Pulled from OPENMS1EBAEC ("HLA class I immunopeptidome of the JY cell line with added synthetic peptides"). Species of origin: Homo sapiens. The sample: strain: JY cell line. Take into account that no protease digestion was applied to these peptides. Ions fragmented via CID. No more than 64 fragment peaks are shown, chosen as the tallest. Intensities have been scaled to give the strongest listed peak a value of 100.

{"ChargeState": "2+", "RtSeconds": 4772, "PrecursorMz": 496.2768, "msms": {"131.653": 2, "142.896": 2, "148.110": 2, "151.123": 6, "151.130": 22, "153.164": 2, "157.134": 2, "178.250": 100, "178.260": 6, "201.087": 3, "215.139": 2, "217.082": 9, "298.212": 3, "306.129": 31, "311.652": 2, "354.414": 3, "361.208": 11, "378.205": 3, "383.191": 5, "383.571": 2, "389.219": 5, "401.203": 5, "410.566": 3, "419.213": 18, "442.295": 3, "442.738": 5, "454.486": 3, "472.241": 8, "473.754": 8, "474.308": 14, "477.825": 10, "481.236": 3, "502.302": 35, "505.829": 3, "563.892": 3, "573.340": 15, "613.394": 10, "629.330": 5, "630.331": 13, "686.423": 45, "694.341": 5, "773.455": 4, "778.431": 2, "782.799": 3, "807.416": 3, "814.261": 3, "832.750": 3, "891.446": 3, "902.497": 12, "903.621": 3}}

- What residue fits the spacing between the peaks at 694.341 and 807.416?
  The gap equals 113.075 and corresponds to leucine or isoleucine (L/I), which has a residue mass of 113.084.

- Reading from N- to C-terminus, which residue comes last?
  A, alanine.

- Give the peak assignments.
  306.129 is y3 | 419.213 is y4 | 694.341 is y7 | 807.416 is y8 | 298.212 is b3 | 502.302 is b5 | 573.340 is b6 | 686.423 is b7 | 773.455 is b8 | 902.497 is b9 | 201.087 is y2-H2O | 401.203 is y4-H2O | 472.241 is y5-H2O | 157.134 is a2 | 474.308 is a5 | 389.219 is internal-LGFA

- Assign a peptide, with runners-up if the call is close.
  AILGFALSEA - 0.99